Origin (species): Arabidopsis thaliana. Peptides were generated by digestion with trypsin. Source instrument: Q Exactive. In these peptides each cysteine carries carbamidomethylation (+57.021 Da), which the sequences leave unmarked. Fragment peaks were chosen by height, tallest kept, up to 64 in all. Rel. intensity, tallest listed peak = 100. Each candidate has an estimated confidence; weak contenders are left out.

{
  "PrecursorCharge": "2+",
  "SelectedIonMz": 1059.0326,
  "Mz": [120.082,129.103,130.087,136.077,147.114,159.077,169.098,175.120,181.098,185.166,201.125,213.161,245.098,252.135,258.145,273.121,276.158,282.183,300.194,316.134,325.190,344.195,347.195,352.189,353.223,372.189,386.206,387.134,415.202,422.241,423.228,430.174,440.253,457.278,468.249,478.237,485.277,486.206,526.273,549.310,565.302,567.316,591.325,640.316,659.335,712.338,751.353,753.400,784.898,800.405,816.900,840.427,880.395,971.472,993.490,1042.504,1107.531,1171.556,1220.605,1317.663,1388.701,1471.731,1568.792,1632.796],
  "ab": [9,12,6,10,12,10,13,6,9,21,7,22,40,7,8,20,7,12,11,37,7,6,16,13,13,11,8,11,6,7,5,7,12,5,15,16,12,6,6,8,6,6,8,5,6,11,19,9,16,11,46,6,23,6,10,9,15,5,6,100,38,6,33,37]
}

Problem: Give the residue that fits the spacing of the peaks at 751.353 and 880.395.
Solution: The separation is 129.042, consistent with glutamate (E) at residue mass 129.043.

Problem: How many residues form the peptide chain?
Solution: 19 residues.

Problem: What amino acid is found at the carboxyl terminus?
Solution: Lysine (K)

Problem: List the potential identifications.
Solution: VLSANPM[Oxidation]APLNIECLMAEK
Confidence in the match: 0.99

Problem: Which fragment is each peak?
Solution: 129.10 = y1-H2O+; 130.09 = y1-NH3+; 147.11 = y1+; 159.08 = internal-SA; 169.10 = internal-AP; 185.17 = a2+; 201.13 = internal-LS; 213.16 = b2+; 245.10 = internal-PM[Oxidation]; 258.15 = y2-H2O+; 273.12 = internal-SAN; 276.16 = y2+; 282.18 = b3-H2O+; 300.19 = b3+; 316.13 = internal-PM[Oxidation]A; 325.19 = internal-PLN; 347.20 = y3+; 353.22 = b4-H2O+; 386.21 = internal-LSAN; 457.28 = a5+; 468.25 = b5-NH3+; 478.24 = y4+; 485.28 = b5+; 526.27 = internal-PM[Oxidation]APL; 565.30 = b6-NH3+; 567.32 = internal-PLNIE; 591.33 = y5+; 640.32 = internal-PM[Oxidation]APLN; 659.34 = y11++; 712.34 = b7-NH3+; 751.35 = y6+; 784.90 = y14-CH4SO++; 800.41 = b8+; 816.90 = y14++; 880.40 = y7+; 993.49 = y8+; 1107.53 = y9+; 1220.61 = y10+; 1317.66 = y11+; 1388.70 = y12+; 1471.73 = y13-CH4SO+; 1568.79 = y14-CH4SO+; 1632.80 = y14+

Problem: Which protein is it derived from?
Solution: Heat shock 70 kDa protein 15 (HSP70-15, F4HQD4), residues 274 to 292; number of other genes with the same peptide: 1.

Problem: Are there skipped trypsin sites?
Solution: No, none.

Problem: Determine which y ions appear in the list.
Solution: y1, y2, y3, y4, y5, y6, y7, y8, y9, y10, y11, y12 and y14.